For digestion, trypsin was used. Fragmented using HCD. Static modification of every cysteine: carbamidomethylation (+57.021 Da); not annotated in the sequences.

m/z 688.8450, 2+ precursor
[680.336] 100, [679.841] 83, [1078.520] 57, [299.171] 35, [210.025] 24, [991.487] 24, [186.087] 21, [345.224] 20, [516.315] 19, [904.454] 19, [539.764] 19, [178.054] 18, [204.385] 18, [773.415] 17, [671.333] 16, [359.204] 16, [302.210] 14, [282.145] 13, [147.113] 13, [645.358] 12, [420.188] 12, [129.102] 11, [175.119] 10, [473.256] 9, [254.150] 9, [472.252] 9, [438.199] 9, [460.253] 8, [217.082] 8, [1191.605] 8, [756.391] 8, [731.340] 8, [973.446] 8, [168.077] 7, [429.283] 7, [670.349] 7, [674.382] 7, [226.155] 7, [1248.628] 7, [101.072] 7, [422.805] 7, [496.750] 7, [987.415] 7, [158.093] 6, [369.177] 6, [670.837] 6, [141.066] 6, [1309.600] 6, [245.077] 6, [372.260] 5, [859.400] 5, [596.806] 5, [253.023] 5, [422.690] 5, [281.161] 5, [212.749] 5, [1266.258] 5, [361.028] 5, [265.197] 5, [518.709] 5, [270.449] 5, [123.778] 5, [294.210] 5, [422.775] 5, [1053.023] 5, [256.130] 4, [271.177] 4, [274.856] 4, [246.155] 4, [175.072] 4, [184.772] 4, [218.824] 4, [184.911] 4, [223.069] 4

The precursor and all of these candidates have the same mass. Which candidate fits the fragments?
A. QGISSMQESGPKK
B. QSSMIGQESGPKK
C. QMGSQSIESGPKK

A (QGISSMQESGPKK). Number of matched b and y ions: 14 for A, 7 for B and 6 for C.

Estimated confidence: 0.99
Fragment assignments: 147.113 = y1, 372.260 = y3, 429.283 = y4, 516.315 = y5, 645.358 = y6, 773.415 = y7, 904.454 = y8, 991.487 = y9, 1078.520 = y10, 539.764 = y10^2+, 1191.605 = y11, 1248.628 = y12, 186.087 = b2, 299.171 = b3, 129.102 = y1-H2O, 756.391 = y7-NH3, 168.077 = b2-H2O, 281.161 = b3-H2O, 282.145 = b3-NH3, 369.177 = b4-NH3, 987.415 = b10-H2O, 101.072 = a1, 158.093 = a2, 271.177 = a3, 679.841 = p-H2O^2+, 680.336 = p-NH3^2+, 175.072 = internal SS, 217.082 = internal ES, 226.155 = internal PK